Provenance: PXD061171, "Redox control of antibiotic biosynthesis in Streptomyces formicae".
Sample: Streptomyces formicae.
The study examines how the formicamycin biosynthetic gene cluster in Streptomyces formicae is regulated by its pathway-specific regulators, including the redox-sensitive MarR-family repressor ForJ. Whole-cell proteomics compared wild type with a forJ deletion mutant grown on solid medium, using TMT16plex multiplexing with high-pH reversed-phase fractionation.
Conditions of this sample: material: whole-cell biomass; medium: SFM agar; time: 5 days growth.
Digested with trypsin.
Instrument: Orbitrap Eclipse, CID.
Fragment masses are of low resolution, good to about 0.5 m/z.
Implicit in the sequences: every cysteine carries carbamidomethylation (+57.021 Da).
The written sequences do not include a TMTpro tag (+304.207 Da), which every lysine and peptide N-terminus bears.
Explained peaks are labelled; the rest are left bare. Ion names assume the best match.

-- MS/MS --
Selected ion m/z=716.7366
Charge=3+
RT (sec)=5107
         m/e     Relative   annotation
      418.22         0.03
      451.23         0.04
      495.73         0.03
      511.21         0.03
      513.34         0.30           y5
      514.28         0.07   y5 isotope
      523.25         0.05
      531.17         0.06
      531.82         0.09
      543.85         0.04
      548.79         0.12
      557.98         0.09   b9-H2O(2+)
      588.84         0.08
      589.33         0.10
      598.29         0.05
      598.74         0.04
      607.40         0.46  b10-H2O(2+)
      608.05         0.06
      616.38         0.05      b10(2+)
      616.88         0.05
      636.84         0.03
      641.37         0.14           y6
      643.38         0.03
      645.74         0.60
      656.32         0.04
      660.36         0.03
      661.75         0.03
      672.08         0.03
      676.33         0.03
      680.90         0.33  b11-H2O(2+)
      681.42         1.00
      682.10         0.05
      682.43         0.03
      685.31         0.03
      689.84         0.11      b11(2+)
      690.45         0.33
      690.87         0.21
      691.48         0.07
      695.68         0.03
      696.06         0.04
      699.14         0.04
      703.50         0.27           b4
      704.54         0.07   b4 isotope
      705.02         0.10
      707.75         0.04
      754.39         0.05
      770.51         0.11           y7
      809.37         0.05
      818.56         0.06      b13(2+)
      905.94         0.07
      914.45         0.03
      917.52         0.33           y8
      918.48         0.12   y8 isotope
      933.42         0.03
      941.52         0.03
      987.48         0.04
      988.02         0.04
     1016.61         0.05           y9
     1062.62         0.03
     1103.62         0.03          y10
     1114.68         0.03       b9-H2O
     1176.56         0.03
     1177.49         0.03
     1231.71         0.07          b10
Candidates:
1. AITLPSGTSVFEQPAGLR	fairly confident
PTMs: only the fixed ones
Calculated mass: 2147.1911 Da
Mass error: -1.5 ppm
Intensity explained: 39%
From protein: phospholipase C (KY5_5660, A0A291QGJ5)
Cleavage: one end was not made by the enzyme